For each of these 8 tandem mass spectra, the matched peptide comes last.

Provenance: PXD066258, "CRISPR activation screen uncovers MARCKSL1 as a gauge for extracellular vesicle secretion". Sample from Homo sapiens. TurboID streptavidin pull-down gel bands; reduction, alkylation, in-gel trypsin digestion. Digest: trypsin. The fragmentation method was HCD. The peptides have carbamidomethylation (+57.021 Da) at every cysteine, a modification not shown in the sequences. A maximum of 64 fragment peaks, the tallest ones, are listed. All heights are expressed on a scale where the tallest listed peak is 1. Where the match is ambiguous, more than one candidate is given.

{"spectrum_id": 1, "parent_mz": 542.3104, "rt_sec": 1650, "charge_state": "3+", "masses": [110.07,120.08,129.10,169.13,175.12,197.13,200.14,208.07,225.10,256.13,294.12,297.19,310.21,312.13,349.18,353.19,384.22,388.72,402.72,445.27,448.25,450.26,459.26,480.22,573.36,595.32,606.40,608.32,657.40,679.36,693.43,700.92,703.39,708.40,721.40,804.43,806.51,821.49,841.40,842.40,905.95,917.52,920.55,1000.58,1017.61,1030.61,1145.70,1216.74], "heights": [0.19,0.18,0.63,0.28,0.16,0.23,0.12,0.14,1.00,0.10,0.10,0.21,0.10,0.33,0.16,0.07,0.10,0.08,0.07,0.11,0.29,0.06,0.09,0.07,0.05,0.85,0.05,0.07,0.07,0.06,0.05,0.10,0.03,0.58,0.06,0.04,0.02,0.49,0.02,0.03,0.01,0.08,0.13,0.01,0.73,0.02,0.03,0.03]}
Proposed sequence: SHSPAKPVLIFVSSR
Chance of being right: 99%
Cleavages seen: 12 of 14 | Protein match: Activating signal cointegrator 1 complex subunit 3 (ASCC3, Q8N3C0) | Neutral mass: 1623.909 Da | Order not shown by the fragments: S1-H2
Identified fragments:
| m/z | ion |
|---|---|
| 110.07 | imm(H) |
| 120.08 | imm(F) |
| 169.13 | int(PV-CO) |
| 175.12 | y1 |
| 197.13 | int(PV) |
| 200.14 | int(AK) |
| 225.10 | b2 |
| 256.13 | int(SPA) |
| 294.12 | b3-H2O |
| 297.19 | int(PAK) |
| 310.21 | int(PVL) |
| 312.13 | b3 |
| 349.18 | y3 |
| 353.19 | b7++ |
| 384.22 | int(SPAK) |
| 402.72 | b8++ |
| 448.25 | y4 |
| 450.26 | b9-H2O++ |
| 459.26 | b9++ |
| 480.22 | b5 |
| 573.36 | y10++ |
| 595.32 | y5 |
| 606.40 | int(PAKPVL) |
| 608.32 | b6 |
| 657.40 | y12++ |
| 700.92 | y13++ |
| 708.40 | y6 |
| 804.43 | b8 |
| 821.49 | y7 |
| 917.52 | b9 |
| 920.55 | y8 |
| 1000.58 | y9-NH3 |
| 1017.61 | y9 |
| 1030.61 | b10 |
| 1145.70 | y10 |
| 1216.74 | y11 |

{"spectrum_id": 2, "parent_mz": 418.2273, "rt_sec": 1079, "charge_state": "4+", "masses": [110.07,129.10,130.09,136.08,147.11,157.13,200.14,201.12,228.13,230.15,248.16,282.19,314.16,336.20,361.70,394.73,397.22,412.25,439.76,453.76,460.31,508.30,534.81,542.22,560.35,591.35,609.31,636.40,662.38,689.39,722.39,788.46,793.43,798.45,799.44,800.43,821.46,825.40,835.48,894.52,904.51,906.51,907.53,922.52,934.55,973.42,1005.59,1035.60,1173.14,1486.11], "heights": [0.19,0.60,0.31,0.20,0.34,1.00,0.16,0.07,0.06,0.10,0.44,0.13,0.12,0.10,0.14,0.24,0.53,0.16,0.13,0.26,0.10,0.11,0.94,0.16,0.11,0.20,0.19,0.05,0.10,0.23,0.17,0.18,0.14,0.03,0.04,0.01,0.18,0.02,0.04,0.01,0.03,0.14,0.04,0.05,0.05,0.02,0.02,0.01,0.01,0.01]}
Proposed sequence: SSHETLNIVEEKKR
Chance of being right: 90%
Cleavages seen: 5 of 13 | Protein match: Band 4.1-like protein 2 (EPB41L2, O43491) | Neutral mass: 1668.880 Da | Order not shown by the fragments: S1-T5, N7-I8, E11-R14
Identified fragments:
| m/z | ion |
|---|---|
| 110.07 | imm(H) |
| 336.20 | y5-H2O++ |
| 394.73 | y6++ |
| 508.30 | y8++ |
| 542.22 | b5 |
| 560.35 | y4 |
| 689.39 | y5 |
| 788.46 | y6 |

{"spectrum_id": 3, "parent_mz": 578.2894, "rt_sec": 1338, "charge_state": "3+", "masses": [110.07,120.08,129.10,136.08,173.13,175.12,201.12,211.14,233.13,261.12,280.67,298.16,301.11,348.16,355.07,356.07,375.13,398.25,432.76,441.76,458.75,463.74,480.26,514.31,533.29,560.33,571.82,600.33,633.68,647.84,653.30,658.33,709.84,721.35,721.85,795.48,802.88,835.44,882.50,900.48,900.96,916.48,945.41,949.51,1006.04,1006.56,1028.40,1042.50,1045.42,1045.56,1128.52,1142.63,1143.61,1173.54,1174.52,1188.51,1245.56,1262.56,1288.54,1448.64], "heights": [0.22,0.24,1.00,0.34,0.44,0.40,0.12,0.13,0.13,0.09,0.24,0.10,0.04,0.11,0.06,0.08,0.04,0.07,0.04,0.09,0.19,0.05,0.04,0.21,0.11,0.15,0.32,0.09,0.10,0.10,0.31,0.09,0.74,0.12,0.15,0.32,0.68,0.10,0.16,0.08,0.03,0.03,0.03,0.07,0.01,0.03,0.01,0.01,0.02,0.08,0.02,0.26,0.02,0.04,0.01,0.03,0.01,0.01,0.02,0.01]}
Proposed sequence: KWLCNDQIDAGTRR
Chance of being right: 99%
Cleavages seen: 6 of 13 | Protein match: Protein unc-45 homolog A (UNC45A, Q9H3U1) | Neutral mass: 1731.846 Da | Order not shown by the fragments: C4-D6, Q7-D9, A10-R13
Identified fragments:
| m/z | ion |
|---|---|
| 175.12 | y1 |
| 280.67 | y5++ |
| 298.16 | b2-NH3 |
| 458.75 | y8++ |
| 560.33 | y5 |
| 653.30 | y11++ |
| 658.33 | y6-NH3 |
| 709.84 | y12++ |
| 802.88 | y13++ |
| 1173.54 | b9 |

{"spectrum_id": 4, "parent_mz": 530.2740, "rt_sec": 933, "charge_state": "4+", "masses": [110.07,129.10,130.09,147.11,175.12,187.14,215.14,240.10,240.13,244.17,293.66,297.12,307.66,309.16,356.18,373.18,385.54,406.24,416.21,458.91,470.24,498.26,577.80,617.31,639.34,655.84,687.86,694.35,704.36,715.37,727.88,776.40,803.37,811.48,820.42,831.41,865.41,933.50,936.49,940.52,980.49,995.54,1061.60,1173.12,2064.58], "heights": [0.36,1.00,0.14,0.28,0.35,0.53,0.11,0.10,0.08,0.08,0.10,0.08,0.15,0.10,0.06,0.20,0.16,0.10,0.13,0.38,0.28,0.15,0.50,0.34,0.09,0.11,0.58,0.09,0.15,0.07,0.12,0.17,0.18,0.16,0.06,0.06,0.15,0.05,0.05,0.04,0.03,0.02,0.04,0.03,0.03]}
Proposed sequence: GPQHPPPPSGPEEPGEKRPK
Chance of being right: 90%
Cleavages seen: 7 of 19 | Protein match: Protein diaphanous homolog 3 (DIAPH3, Q9NSV4) | Neutral mass: 2117.067 Da | Order not shown by the fragments: G1-P6, S9-E12, P14-R18
Identified fragments:
| m/z | ion |
|---|---|
| 110.07 | imm(H) |
| 129.10 | y1-H2O |
| 130.09 | y1-NH3 |
| 147.11 | y1 |
| 244.17 | y2 |
| 307.66 | b6++ |
| 356.18 | b7++ |
| 406.24 | y7++ |
| 655.84 | y12++ |
| 704.36 | y13++ |
| 811.48 | y7 |
| 940.52 | y8 |

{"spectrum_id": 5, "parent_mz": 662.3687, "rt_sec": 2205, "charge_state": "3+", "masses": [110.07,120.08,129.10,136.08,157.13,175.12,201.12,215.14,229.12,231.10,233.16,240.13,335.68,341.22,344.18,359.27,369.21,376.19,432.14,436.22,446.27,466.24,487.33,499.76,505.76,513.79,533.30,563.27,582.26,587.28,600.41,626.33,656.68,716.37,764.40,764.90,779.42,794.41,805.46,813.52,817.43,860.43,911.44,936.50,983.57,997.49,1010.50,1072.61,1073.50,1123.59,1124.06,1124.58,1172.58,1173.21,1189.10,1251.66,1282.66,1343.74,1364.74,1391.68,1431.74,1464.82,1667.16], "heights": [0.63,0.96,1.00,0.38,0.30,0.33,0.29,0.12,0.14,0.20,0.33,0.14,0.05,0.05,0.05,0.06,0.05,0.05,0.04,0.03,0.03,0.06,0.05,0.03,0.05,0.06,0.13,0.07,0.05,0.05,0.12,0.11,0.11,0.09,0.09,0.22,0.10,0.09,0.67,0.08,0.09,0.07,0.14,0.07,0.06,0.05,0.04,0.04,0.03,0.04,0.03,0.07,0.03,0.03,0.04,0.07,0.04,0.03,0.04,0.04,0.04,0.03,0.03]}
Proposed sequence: IFDPRMPESVNVLQIVK
Chance of being right: 90%
Cleavages seen: 7 of 16 | Protein match: Regulatory-associated protein of mTOR (RPTOR, Q8N122) | Neutral mass: 1984.084 Da | Order not shown by the fragments: F2-D3, P4-S9, N11-V12, I15-K17
Identified fragments:
| m/z | ion |
|---|---|
| 120.08 | imm(F) |
| 129.10 | y1-H2O |
| 233.16 | a2 |
| 341.22 | int(VLQ) |
| 359.27 | y3 |
| 376.19 | b3 |
| 487.33 | y4 |
| 600.41 | y5 |
| 805.46 | y14++ |
| 813.52 | y7 |
| 936.50 | y16++ |
| 1073.50 | b9 |
| 1172.58 | b10 |

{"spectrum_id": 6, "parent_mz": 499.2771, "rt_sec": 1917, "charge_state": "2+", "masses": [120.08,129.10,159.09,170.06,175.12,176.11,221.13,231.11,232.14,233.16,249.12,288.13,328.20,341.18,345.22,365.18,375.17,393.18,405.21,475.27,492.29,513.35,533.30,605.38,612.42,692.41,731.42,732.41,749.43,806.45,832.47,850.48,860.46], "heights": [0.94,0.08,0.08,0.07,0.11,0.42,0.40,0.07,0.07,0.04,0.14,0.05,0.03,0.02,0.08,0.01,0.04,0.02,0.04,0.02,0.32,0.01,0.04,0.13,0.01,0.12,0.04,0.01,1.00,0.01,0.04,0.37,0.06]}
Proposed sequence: FTGSIFIGR
Chance of being right: 99%
Cleavages seen: 8 of 8 | Protein match: 5'-3' exoribonuclease 1 (XRN1, Q8IZH2) | Neutral mass: 996.540 Da | Order not shown by the fragments: none
Identified fragments:
| m/z | ion |
|---|---|
| 120.08 | imm(F) |
| 175.12 | y1 |
| 221.13 | a2 |
| 231.11 | b2-H2O |
| 232.14 | y2 |
| 249.12 | b2 |
| 288.13 | b3-H2O |
| 328.20 | y3-NH3 |
| 345.22 | y3 |
| 365.18 | a4 |
| 375.17 | b4-H2O |
| 393.18 | b4 |
| 405.21 | int(GSIF) |
| 475.27 | y4-NH3 |
| 492.29 | y4 |
| 605.38 | y5 |
| 692.41 | y6 |
| 731.42 | y7-H2O |
| 732.41 | y7-NH3 |
| 749.43 | y7 |
| 832.47 | y8-H2O |
| 850.48 | y8 |

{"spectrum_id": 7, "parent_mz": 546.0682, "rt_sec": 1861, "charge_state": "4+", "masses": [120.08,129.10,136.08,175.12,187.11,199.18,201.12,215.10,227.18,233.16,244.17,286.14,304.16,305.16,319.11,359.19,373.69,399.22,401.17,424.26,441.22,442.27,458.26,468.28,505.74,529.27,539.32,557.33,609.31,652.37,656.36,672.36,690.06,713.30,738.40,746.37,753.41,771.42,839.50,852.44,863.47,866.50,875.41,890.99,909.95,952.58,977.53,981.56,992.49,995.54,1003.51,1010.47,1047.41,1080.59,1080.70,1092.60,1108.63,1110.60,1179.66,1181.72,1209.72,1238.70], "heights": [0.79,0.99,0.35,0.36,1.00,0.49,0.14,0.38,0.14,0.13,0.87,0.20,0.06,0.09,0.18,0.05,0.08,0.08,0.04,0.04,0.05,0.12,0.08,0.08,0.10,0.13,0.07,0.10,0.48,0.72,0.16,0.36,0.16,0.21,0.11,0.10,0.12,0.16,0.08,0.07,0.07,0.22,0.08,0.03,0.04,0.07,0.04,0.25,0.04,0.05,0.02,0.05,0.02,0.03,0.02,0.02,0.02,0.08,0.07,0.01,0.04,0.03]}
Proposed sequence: LIVLDRLIELKEHPAHER
Chance of being right: 99%
Cleavages seen: 9 of 17 | Protein match: Coatomer subunit beta (COPB1, P53618) | Neutral mass: 2180.244 Da | Order not shown by the fragments: V3-L10, P14-A15
Identified fragments:
| m/z | ion |
|---|---|
| 175.12 | y1 |
| 199.18 | a2 |
| 227.18 | b2 |
| 304.16 | y2 |
| 305.16 | y5++ |
| 373.69 | y6++ |
| 441.22 | y3 |
| 609.31 | y5 |
| 652.37 | y16+++ |
| 690.06 | y17+++ |
| 746.37 | y6 |
| 875.41 | y7 |
| 1003.51 | y8 |

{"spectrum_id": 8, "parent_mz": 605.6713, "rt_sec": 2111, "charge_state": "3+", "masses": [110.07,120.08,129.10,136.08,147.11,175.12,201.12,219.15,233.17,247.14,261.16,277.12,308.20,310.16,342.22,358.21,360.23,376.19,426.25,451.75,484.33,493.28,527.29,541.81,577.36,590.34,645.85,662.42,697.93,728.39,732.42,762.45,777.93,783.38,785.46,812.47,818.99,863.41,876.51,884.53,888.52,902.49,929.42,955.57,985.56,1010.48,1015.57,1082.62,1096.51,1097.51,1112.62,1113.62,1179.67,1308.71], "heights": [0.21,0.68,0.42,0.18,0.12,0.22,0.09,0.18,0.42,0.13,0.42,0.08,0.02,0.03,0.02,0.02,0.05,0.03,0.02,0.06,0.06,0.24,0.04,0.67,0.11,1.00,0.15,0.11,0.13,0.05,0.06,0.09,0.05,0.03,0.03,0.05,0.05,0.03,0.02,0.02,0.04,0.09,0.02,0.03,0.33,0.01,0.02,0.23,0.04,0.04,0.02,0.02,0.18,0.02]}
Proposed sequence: IFVFEPPPGVKANMLR
Chance of being right: 99%
Cleavages seen: 9 of 15 | Protein match: Cytoplasmic dynein 1 heavy chain 1 (DYNC1H1, Q14204) | Neutral mass: 1813.992 Da | Order not shown by the fragments: I1-F2, G9-V10, K11-L15
Identified fragments:
| m/z | ion |
|---|---|
| 120.08 | imm(F) |
| 175.12 | y1 |
| 219.15 | int(FV-CO) |
| 233.17 | a2 |
| 247.14 | int(FV) |
| 261.16 | b2 |
| 277.12 | int(FE) |
| 342.22 | b3-H2O |
| 360.23 | b3 |
| 376.19 | int(VFE) |
| 493.28 | y9++ |
| 541.81 | y10++ |
| 590.34 | y11++ |
| 645.85 | y12-H2O++ |
| 728.39 | y13++ |
| 732.42 | y6 |
| 777.93 | y14++ |
| 888.52 | y8 |
| 985.56 | y9 |
| 1082.62 | y10 |
| 1179.67 | y11 |
| 1308.71 | y12 |